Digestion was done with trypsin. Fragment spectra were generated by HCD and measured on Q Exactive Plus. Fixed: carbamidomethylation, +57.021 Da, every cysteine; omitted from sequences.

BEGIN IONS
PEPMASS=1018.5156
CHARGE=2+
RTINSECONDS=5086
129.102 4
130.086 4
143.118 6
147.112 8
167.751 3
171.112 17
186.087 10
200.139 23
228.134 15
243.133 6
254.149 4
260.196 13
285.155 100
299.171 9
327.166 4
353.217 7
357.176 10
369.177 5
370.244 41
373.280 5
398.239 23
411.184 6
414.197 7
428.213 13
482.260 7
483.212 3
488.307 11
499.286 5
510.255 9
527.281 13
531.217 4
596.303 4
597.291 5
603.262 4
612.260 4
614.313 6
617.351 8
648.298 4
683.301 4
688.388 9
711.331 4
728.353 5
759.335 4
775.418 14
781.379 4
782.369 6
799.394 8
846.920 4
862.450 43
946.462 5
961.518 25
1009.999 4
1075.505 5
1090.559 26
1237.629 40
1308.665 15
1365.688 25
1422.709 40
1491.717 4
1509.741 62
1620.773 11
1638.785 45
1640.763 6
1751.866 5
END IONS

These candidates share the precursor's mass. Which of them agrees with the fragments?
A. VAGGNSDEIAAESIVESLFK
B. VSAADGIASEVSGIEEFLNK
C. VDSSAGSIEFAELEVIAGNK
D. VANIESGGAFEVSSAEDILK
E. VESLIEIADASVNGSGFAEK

VANIESGGAFEVSSAEDILK, listed as D. Ion matches (b and y): 5 for A, 3 for B, 1 for C, 26 for D and 2 for E.

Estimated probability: 0.99
Peak identities: y1-H2O+ 129.102; y1-NH3+ 130.086; a2+ 143.118; y1+ 147.112; b2+ 171.112; internal-AN 186.087; internal-NI-CO 200.139; internal-NI 228.134; internal-IE 243.133; y2+ 260.196; b3+ 285.155; internal-ANI 299.171; internal-NIE 357.176; a4+ 370.244; y3+ 373.280; b4+ 398.239; internal-ANIE 428.213; y4+ 488.307; a5+ 499.286; b5-NH3+ 510.255; b5+ 527.281; b6-H2O+ 596.303; b6-NH3+ 597.291; b6+ 614.313; y5+ 617.351; y6+ 688.388; b8-NH3+ 711.331; b8+ 728.353; y7+ 775.418; b9-H2O+ 781.379; b9-NH3+ 782.369; b9+ 799.394; y8+ 862.450; b10+ 946.462; y9+ 961.518; prec-NH3++ 1009.999; b11+ 1075.505; y10+ 1090.559; y11+ 1237.629; y12+ 1308.665; y13+ 1365.688; y14+ 1422.709; y15-H2O+ 1491.717; y15+ 1509.741; y16-H2O+ 1620.773; y16+ 1638.785; y17+ 1751.866